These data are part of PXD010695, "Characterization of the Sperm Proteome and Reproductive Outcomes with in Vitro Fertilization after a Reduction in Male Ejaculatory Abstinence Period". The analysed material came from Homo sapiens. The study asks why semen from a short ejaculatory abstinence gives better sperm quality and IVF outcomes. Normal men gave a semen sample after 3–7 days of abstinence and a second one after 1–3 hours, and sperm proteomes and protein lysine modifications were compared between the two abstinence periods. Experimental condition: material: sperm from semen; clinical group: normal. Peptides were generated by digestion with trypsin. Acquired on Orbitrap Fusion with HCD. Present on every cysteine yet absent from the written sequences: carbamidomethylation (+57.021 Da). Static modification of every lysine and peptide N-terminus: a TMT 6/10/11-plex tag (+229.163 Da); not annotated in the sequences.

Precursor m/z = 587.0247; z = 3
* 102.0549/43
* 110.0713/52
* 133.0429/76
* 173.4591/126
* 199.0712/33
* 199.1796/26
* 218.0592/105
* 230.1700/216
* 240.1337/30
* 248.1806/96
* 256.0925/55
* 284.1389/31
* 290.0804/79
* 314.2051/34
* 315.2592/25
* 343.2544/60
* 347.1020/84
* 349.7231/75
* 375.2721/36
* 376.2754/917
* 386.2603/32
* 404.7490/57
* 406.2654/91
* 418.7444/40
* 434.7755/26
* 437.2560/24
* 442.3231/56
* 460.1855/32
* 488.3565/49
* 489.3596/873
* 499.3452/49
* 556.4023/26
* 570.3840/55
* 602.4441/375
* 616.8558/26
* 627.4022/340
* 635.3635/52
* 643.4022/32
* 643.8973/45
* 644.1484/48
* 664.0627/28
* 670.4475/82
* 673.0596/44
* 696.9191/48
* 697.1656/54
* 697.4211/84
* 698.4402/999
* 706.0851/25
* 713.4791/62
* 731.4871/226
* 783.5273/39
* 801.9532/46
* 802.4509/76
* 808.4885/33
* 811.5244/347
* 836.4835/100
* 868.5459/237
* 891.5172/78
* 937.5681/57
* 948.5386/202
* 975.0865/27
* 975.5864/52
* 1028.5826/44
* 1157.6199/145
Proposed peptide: LVGAGAIGCELLK
P(correct): 0.99
PTMs: only the fixed ones
Calculated monoisotopic mass: 1758.0479 Da
Precursor error: +2.5 ppm
Explained intensity: 77%
Backbone bonds with an ion: 12 of 12
Precursor neutral mass: 1758.052 Da
Cleavage: one end was not made by the enzyme
Residues the ladder does not order: none
Matched peaks: b6 = 698.4402; y1 = 376.2754; y2 = 489.3596; y3 = 602.4441; b7 = 811.5244; b5 = 627.4022; b8 = 868.5459; y4 = 731.4871; tag ion = 230.1700; y6 = 948.5386; b10 = 1157.6199; internal GC = 218.0592; internal GCE = 347.1020; a6 = 670.4475; internal CE = 290.0804; y5 = 891.5172; Imm-C(cam) = 133.0429; y4-18 = 713.4791; b1 = 343.2544; b2 = 442.3231; b4 = 570.3840; b3 = 499.3452; b9 = 1028.5826; Imm-E = 102.0549; a7 = 783.5273; internal IGCE = 460.1855; a1 = 315.2592; y5-18^2+ = 437.2560